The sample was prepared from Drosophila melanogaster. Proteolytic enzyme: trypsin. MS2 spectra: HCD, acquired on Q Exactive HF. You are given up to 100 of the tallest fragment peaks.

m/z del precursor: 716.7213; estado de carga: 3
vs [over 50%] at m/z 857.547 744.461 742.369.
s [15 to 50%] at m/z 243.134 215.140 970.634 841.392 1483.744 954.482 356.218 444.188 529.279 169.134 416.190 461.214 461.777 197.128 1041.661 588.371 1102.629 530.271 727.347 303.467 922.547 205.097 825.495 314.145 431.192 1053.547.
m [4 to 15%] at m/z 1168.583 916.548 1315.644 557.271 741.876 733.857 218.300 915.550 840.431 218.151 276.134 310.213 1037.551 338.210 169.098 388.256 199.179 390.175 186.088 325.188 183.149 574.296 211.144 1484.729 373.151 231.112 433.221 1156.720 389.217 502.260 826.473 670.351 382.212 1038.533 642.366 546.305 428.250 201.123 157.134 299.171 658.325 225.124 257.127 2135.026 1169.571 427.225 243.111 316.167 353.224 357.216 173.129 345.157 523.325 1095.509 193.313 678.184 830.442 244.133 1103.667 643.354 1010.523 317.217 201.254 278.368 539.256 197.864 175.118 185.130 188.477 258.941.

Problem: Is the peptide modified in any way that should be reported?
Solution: Yes. To be listed: deamidation on N10.

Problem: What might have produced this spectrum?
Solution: EIILPVPAFN[+0.9840]VINGGSHAGNK, probability 0.99

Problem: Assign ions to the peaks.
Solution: y4 389.217, y8 727.347, y9 841.392, y10 954.482, y11 1053.547, y12 1168.583, y13 1315.644, y13++ 658.325, y15 1483.744, y15++ 742.369, y17++ 840.431, b2 243.134, b3 356.218, y2-NH3 244.133, y15-NH3++ 733.857, b2-H2O 225.124, b3-H2O 338.210, b7-H2O 744.461, a2 215.140, int. AGN 243.111, int. LPV 310.213, int. PAF 316.167, int. PAFN[+0.9840] 431.192

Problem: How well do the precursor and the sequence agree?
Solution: Calculated m/z 716.7198 implies an error of +2.1 ppm.

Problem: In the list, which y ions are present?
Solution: y4, y8, y9, y10, y11, y12, y13, y15 and y17.

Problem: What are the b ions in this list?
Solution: b2 and b3.